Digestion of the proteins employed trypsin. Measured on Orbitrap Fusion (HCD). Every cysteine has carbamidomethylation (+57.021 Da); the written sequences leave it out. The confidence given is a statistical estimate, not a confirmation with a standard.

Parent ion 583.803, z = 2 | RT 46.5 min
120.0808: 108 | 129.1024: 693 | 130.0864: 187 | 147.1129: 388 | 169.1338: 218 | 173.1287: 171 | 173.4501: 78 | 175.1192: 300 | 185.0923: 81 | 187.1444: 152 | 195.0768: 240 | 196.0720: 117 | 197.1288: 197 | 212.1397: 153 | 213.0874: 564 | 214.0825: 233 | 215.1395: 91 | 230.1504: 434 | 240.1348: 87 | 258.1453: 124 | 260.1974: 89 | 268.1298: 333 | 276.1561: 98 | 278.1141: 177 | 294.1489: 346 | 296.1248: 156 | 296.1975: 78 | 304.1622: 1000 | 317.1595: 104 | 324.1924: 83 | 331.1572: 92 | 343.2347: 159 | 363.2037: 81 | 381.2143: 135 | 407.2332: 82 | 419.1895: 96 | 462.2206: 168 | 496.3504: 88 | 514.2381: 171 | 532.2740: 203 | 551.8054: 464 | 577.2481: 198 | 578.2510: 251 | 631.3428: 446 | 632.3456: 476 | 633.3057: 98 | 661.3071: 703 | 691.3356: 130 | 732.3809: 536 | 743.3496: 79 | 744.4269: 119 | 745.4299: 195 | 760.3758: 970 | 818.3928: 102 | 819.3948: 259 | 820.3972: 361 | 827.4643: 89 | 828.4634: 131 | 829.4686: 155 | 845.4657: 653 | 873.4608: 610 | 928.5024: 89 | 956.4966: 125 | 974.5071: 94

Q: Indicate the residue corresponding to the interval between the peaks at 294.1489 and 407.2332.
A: It works out to 113.0843, which fits leucine or isoleucine (L/I) (residue mass 113.0841).

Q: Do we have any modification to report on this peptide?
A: Yes. Mods: oxidation on M8.

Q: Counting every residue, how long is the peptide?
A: Its length is 9 residues.

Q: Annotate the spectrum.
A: 147.1129 = y1+ +K, 294.1489 = y2+ +M(+15.99), 407.2332 = y3+ +I, 514.2381 = b4+, 661.3071 = b5+ +F, 331.1572 = b5++, 760.3758 = b6+ +V, 873.4608 = b7+ +I, 129.1024 = y1-H2O+, 130.0864 = y1-NH3+, 230.1504 = y2-CH4SO+, 343.2347 = y3-CH4SO+, 743.3496 = b6-NH3+, 956.4966 = b8-CH4SO+, 732.3809 = a6+, 845.4657 = a7+, 551.8054 = prec-CH4SO++, 120.0808 = immonium F

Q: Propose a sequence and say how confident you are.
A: NRENFVIM(+15.99)K (0.99)

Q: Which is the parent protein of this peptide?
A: Beta-ketoacyl-[acyl-carrier-protein] synthase III (fabH, Q8RGX7), residues 209 to 217.